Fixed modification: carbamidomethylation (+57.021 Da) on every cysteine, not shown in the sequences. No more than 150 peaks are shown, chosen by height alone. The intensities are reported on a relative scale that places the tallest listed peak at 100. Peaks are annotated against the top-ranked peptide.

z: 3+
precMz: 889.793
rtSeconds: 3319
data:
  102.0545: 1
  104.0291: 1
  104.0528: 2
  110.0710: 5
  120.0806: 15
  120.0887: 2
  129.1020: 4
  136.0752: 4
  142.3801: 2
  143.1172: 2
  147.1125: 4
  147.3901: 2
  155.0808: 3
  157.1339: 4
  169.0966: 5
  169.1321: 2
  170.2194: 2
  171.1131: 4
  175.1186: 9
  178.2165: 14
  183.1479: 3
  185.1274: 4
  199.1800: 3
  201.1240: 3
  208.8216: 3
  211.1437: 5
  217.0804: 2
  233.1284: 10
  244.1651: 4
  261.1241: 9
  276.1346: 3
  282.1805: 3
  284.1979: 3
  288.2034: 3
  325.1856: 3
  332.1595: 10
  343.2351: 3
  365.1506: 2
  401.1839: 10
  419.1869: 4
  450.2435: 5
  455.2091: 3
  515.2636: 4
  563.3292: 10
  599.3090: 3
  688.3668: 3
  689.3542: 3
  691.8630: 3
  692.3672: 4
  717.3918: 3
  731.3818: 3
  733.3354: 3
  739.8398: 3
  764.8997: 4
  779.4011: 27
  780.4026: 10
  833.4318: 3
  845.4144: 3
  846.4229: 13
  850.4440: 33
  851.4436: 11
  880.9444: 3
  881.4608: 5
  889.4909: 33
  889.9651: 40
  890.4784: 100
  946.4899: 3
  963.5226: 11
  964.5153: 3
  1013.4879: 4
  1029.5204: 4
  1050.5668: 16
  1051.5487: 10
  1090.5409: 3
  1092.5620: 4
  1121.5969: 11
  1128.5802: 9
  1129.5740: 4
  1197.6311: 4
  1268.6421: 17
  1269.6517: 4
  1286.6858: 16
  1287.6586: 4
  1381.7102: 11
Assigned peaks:
  175.1186 y1
  450.2435 y3
  563.3292 y4
  692.3672 y5
  779.4011 y6
  850.4440 y7
  963.5226 y8
  1050.5668 y9
  1121.5969 y10
  1381.7102 y12
  185.1274 b2
  1029.5204 b9
  515.2636 b9 2+
  1128.5802 b10
  946.4899 y8-NH3
  846.4229 y16-H2O 2+
  599.3090 b11-H2O 2+
  1268.6421 b12-H2O
  157.1339 a2
  143.1172 AV-CO internal
  169.0966 AP internal
  171.1131 AV internal
  201.1240 LS internal
  217.0804 SE internal
  233.1284 PY-CO internal
  261.1241 PY internal
  276.1346 FQ internal
  332.1595 APY internal
  419.1869 SAPY internal
  102.0545 imm. E
  110.0710 imm. H
  120.0806 imm. F
  136.0752 imm. Y
  780.4026 y6 isotope
  851.4436 y7 isotope
  964.5153 y8 isotope
  1129.5740 b10 isotope
  1269.6517 b12-H2O isotope
ID: LALSYLCHAVSAPYASLASELFQR
Match probability: 0.99
Calculated monoisotopic mass: 2666.3527 Da; Cleavage: one end was not made by the enzyme

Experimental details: Sample details: run type: standard; material: synthetic tryptic peptide pool. For these measurements the instrument was Orbitrap Fusion ETD and fragmentation was done by HCD. Source: synthetic peptides.